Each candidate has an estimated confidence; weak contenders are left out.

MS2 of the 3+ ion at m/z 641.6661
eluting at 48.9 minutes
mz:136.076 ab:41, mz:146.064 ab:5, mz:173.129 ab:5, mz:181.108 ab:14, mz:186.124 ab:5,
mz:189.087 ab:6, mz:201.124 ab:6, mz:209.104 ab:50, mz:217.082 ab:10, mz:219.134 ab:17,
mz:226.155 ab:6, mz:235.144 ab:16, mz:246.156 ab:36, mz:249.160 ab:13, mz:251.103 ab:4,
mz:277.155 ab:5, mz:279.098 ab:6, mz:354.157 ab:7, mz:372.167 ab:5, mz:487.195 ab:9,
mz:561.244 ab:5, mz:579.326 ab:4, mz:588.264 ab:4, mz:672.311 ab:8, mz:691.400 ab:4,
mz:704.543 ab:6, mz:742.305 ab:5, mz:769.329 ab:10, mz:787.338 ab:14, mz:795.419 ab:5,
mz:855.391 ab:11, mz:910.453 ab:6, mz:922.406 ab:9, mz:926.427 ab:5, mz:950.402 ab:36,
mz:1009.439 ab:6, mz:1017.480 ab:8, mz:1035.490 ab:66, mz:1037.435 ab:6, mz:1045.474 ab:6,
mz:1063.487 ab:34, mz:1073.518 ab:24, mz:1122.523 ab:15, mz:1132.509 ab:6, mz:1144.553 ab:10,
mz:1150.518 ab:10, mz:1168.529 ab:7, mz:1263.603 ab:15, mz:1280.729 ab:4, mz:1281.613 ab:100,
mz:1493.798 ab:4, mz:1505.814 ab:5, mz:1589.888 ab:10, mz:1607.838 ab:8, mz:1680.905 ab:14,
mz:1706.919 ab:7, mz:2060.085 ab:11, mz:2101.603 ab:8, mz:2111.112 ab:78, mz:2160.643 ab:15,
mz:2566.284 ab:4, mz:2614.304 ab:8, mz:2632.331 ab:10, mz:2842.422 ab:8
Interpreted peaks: y2 = 219.13 | y7 = 691.40 | y14 = 1493.80 | y15 = 1607.84 | y16 = 1706.92 | b2 = 217.08 | y2-H2O = 201.12 | y15-H2O++ = 795.42 | a2 = 189.09
Leading candidate: TDVNFQGKNLDTVKGSSL, highly likely
Modifications: none; Formula: C82H135N23O30; Monoisotopic mass: 1921.9745 Da; Matched intensity: 7%; Backbone bonds with an ion: 5 of 17; Taxon: Homo sapiens; Observed mass: 1921.976 Da; Order not shown by the fragments: T1-D2, F5-D11, T12-S16, S17-L18
Probable second peptide in the scan: HAYDGKDYISL (2+), giving b2 = 209.10 | b3 = 372.17 | b4 = 487.20 | b6 = 672.31 | b7 = 787.34 | y8 = 910.45 | b8 = 950.40 | b9 = 1063.49 | y9 = 1073.52 | y10 = 1144.55 | b10 = 1150.52

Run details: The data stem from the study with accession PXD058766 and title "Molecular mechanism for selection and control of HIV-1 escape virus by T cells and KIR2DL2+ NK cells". The study covers Homo sapiens and Human immunodeficiency virus 1. The sample: strain: CD4.221-C*12:02; material: B lymphoblastoid cells; treatment: HIV-1 NL4-3 PolV472A infection; genotype: virus Pol V472A mutant; time: 3 days post infection; extract: HLA class I peptides (W6/32 immunoprecipitation); fraction: even fraction pool. The analysis was done without digesting the sample with a protease. Recorded on Q Exactive HF.